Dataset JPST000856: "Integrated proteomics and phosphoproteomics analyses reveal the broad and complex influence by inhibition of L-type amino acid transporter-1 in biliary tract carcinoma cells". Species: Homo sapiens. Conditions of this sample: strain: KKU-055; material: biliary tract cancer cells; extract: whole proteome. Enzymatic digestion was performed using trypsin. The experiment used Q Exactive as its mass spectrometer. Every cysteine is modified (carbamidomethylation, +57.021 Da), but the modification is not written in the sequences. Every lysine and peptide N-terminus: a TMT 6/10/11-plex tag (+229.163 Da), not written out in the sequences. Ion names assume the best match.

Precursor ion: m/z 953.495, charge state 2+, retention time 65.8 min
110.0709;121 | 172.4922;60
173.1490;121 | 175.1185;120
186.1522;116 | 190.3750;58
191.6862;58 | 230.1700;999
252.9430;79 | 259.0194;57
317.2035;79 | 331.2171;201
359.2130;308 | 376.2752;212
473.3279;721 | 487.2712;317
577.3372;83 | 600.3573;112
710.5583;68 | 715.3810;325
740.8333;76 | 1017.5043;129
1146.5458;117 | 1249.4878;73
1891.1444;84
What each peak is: 230.1700 [cleaved tag], 473.3279 [y2], 715.3810 [b4], 487.2712 [b2], 359.2130 [b1], 376.2752 [y1], 331.2171 [a1], 1017.5043 [b7], 1146.5458 [b8], 600.3573 [b3]
Possible sequences:
1. EQLDTSNESAEPK (confidence 99%)
Calculated mass: 1904.9733 Da | Bond coverage: 8 of 12 | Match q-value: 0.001 | Protein: Tripartite motif-containing protein 44 (TRIM44, Q96DX7) | Order taken from the database: T5-N7, S9-E11